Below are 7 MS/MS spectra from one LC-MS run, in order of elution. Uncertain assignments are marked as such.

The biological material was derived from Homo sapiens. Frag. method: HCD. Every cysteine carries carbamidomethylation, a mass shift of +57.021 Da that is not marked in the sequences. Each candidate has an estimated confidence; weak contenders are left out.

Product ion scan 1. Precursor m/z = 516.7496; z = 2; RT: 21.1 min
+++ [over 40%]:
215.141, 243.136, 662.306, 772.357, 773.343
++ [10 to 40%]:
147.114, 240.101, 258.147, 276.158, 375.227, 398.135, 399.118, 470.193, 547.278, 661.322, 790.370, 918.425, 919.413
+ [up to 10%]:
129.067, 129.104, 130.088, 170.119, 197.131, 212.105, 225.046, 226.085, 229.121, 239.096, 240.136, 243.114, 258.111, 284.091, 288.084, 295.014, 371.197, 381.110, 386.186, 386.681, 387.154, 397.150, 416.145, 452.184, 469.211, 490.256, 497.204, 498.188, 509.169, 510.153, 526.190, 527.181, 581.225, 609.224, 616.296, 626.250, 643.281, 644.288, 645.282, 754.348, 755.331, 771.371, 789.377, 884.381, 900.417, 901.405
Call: IEQN(+0.98)GDVEK 0.99
Peak annotations:
129.104 y1-H2O
130.088 y1-NH3
147.114 y1
215.141 a2
229.121 internal VE
240.101 internal EQ-H2O
243.136 b2
258.111 internal EQ
258.147 y2-H2O
276.158 y2
288.084 internal N(+0.98)GD
371.197 b3
375.227 y3
386.681 y7-H2O 2+
387.154 internal N(+0.98)GDV
416.145 internal QN(+0.98)GD
490.256 y4
547.278 y5
645.282 y6-NH3
662.306 y6
772.357 y7-H2O
773.343 y7-NH3
790.370 y7
901.405 y8-H2O
919.413 y8

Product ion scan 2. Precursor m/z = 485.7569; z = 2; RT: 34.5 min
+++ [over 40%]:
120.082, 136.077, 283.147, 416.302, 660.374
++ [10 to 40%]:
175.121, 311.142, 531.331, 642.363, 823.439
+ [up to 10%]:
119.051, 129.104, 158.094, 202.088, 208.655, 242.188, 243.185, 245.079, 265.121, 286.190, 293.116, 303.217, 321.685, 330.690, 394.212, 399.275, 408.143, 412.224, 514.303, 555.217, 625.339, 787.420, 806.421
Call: FYEDIKR 0.99
Peak annotations:
120.082 imm(F)
136.077 imm(Y)
158.094 y1-NH3
175.121 y1
242.188 internal IK
245.079 internal ED
265.121 internal YE-CO
283.147 a2
286.190 y2-NH3
293.116 internal YE
303.217 y2
311.142 b2
321.685 y5-H2O 2+
330.690 y5 2+
399.275 y3-NH3
408.143 internal YED
412.224 y6 2+
416.302 y3
514.303 y4-NH3
531.331 y4
555.217 b4
642.363 y5-H2O
660.374 y5
823.439 y6

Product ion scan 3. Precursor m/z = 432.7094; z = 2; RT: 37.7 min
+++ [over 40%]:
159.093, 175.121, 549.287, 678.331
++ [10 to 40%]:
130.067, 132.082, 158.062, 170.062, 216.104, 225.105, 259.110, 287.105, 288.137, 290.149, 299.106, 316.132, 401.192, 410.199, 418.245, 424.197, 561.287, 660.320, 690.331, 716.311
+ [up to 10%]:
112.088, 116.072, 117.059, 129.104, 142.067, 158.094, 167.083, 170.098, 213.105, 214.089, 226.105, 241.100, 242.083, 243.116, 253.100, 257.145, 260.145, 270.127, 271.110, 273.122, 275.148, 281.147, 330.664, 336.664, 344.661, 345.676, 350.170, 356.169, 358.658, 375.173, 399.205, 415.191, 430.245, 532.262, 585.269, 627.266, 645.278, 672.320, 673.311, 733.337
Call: WEMKDR 0.99
Peak annotations:
112.088 imm(R-NH3)
158.094 y1-NH3
159.093 imm(W)
175.121 y1
260.145 internal MK
273.122 y2-NH3
275.148 y4 2+
288.137 b4 2+
290.149 y2
316.132 b2
330.664 y5-H2O 2+
375.173 internal MKD
418.245 y3
424.197 precursor-NH3 2+
532.262 y4-NH3
549.287 y4
660.320 y5-H2O
678.331 y5

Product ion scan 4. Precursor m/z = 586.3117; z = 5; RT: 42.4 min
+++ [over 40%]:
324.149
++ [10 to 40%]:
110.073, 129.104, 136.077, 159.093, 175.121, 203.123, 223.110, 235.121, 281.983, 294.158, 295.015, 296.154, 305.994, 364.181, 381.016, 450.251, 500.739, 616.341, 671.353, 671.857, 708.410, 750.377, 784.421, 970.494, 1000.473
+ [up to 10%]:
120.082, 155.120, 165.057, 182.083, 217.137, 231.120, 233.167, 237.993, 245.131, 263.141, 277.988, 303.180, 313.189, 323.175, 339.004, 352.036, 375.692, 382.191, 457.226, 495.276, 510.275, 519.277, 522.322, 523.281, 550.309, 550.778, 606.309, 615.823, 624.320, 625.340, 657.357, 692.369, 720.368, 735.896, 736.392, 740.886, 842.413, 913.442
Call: HPFIEWARPPQPSGVEKAKAMPSPRI as its M+1 isotope 0.55; else HPFIEWARPPQ(+0.98)PSGVEKAKAMPSPRI 0.30
Peak annotations, taking the likeliest candidate:
110.073 imm(H)
120.082 imm(F)
159.093 imm(W)
235.121 b2
323.175 internal PPQ
364.181 b3-H2O
382.191 b3
495.276 b4
510.275 b8-H2O 2+
519.277 b8 2+
606.309 b5-H2O
624.320 b5
671.353 b11-H2O 2+
671.857 b11-H2O 2+ isotope
720.368 b12-NH3 2+
970.494 b17-NH3 2+

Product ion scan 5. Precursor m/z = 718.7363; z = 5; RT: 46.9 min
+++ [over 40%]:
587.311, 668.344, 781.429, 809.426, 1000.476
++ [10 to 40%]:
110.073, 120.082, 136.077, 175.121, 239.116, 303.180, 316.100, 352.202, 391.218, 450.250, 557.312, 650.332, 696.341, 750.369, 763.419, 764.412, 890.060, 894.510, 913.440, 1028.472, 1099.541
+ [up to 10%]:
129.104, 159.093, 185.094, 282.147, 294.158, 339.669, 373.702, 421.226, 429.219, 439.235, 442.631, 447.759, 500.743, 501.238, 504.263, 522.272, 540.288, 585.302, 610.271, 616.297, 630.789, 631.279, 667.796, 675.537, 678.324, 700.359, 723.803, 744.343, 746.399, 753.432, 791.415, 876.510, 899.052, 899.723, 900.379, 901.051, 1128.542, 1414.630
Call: (+43.01)-FWENNCKFLYVARNAKDCMVSYYHFQR 0.90
Peak annotations:
110.073 imm(H)
120.082 imm(F)
136.077 imm(Y)
159.093 imm(W)
175.121 y1
294.158 y4 2+
303.180 y2
450.250 y3
500.743 y7 2+
587.311 y4
750.369 y5
913.440 y6
1000.476 y7
1099.541 y8

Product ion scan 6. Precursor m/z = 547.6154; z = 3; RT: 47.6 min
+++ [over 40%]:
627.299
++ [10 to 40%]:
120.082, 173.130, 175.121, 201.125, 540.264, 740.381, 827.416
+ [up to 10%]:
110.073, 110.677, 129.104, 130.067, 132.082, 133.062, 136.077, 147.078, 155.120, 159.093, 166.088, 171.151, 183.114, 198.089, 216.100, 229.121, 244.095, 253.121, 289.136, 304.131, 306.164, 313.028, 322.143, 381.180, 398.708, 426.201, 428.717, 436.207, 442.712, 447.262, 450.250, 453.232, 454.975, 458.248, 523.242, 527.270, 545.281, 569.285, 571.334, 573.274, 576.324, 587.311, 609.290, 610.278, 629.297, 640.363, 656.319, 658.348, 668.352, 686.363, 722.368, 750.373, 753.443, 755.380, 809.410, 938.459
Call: (+42.01)-SKSILDQSISSFMR 0.90
Peak annotations:
120.082 imm(F)
173.130 internal SI-CO
175.121 y1
183.114 internal SI-H2O
198.089 internal QS-H2O
201.125 internal SI
216.100 internal QS
229.121 internal LD
244.095 internal DQ
289.136 y2-NH3
304.131 internal SSF-H2O
306.164 y2
322.143 internal SSF
436.207 y3-NH3
453.232 y3
523.242 y4-NH3
540.264 y4
609.290 y5-H2O
610.278 y5-NH3
627.299 y5
668.352 b12 2+
722.368 y6-H2O
740.381 y6
809.410 y7-H2O
827.416 y7
938.459 y8-NH3

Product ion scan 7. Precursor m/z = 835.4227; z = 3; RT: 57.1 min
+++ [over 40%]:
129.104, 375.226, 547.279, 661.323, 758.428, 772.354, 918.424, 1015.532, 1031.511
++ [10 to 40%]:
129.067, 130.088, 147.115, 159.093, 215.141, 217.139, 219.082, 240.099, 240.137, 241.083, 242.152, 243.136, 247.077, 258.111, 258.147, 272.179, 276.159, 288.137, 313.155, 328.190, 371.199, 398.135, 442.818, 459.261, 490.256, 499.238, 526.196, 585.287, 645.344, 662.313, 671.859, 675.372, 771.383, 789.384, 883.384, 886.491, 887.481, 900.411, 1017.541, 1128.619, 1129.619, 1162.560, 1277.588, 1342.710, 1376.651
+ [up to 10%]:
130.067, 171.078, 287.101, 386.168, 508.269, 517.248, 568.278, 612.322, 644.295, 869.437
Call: KAGTTWIQEIVDMIEQNGDVEK 0.99
Peak annotations:
129.067 internal AG
129.104 y1-H2O
130.088 y1-NH3
147.115 y1
159.093 imm(W)
215.141 internal EI-CO
219.082 internal DM-CO
240.099 internal QE-H2O
240.137 b3-NH3
242.152 internal IQ
243.136 internal EI
247.077 internal DM
258.111 internal QE
258.147 y2-H2O
276.159 y2
287.101 internal NGD
288.137 internal TW
328.190 internal IVD
371.199 internal IQE
375.226 y3
386.168 internal NGDV
459.261 b5
490.256 y4
508.269 b9 2+
547.279 y5
644.295 y6-NH3
645.344 b6
661.323 y6
671.859 b12 2+
758.428 b7
772.354 y7-NH3
789.384 y7
886.491 b8
900.411 y8-H2O
918.424 y8
1015.532 b9
1031.511 y9
1128.619 b10
1129.619 b10 isotope
1162.560 y10
1277.588 y11
1342.710 b12
1376.651 y12